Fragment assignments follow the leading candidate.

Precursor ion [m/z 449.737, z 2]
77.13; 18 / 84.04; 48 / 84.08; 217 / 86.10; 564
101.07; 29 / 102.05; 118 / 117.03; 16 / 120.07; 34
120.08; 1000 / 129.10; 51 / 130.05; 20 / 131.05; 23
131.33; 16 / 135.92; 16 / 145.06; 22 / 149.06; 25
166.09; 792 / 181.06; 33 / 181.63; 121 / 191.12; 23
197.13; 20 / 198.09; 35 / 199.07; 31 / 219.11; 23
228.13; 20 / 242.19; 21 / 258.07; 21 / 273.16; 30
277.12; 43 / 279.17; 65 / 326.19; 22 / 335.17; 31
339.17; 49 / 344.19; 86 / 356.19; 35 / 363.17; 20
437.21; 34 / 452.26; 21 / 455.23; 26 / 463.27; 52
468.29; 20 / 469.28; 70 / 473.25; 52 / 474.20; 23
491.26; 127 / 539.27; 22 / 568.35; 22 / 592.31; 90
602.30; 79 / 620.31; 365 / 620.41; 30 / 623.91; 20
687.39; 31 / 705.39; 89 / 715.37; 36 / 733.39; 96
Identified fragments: 166.09: y1 | 279.17: y2 | 273.16: b3 | 344.19: b4 | 491.26: b5 | 620.31: b6 | 733.39: b7 | 326.19: b4-H2O | 473.25: b5-H2O | 602.30: b6-H2O | 715.37: b7-H2O | 463.27: a5 | 592.31: a6 | 705.39: a7 | 145.06: internal-GS | 191.12: internal-AF-CO | 219.11: internal-AF | 277.12: internal-FE | 84.04: Imm-E-H2O | 84.08: Imm-K-NH3 | 86.10: Imm-L/I | 102.05: Imm-E | 120.08: Imm-F
Match: KGSAFELF
Posterior probability: 98%
Modified residues: none | Calculated monoisotopic mass: 897.4596 Da | Explained intensity: 80% | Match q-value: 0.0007 | Neutral mass: 897.459 Da | Specificity: one end was not made by the enzyme | Order not shown by the fragments: K1-S3

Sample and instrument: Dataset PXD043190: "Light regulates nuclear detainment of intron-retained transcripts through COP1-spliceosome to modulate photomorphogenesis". The sample material stems from Arabidopsis thaliana. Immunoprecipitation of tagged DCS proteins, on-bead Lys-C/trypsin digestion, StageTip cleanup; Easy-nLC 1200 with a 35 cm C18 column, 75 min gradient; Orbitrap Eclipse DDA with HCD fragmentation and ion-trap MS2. Sample details: genotype: DCS2 overexpression (YFP tag); treatment: immunoprecipitation bait DCS2 (YFP tag). Protein cleavage by trypsin. Fragmentation method: HCD.